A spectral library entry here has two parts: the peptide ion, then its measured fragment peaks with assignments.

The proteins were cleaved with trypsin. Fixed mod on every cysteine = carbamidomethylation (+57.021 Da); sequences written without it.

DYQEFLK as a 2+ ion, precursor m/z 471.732
70.030, 2.32
70.066, 3.12
72.082, 7.72
84.045, 10.86 "Imm-E-H2O"
84.081, 11.19 "Imm-K-NH3"
85.040, 7.45
86.097, 27.61 "Imm-L/I"
88.040, 10.71 "a1"
101.071, 9.76 "Imm-Q"
107.050, 1.22
110.072, 2.80
120.081, 12.81 "Imm-F"
129.102, 15.20 "y1-H2O"
130.086, 14.54 "y1-NH3"
135.068, 1.18
136.076, 30.86 "Imm-Y"
143.118, 1.20
146.060, 3.20
147.044, 1.14
147.113, 23.69 "y1"
188.071, 3.39
191.081, 2.62
201.123, 5.55
206.081, 3.94
230.114, 1.02 "int(QE-CO)"
233.092, 6.51
234.076, 2.34
240.099, 1.09 "int(QE-H2O)"
241.081, 1.03
249.124, 1.08 "int(EF-CO)"
251.103, 100.00 "a2"
258.109, 5.74 "int(QE)"
260.197, 9.89 "y2"
261.087, 3.54 "b2-H2O"
277.117, 2.19 "int(EF)"
279.097, 4.66 "b2"
323.682, 2.76 "y5-H2O 2+"
357.249, 5.02
387.167, 2.30 "int(QEF-H2O)"
388.153, 3.36
389.148, 1.05 "b3-H2O"
405.176, 6.81 "int(QEF)"
407.155, 2.25 "b3"
407.266, 6.71 "y3"
500.252, 1.29
518.302, 5.06 "y4-H2O"
536.308, 11.75 "y4"
548.286, 1.27
646.354, 3.82 "y5-H2O"
647.342, 11.10 "y5-NH3"
664.367, 8.01 "y5"
Estimated confidence: 0.99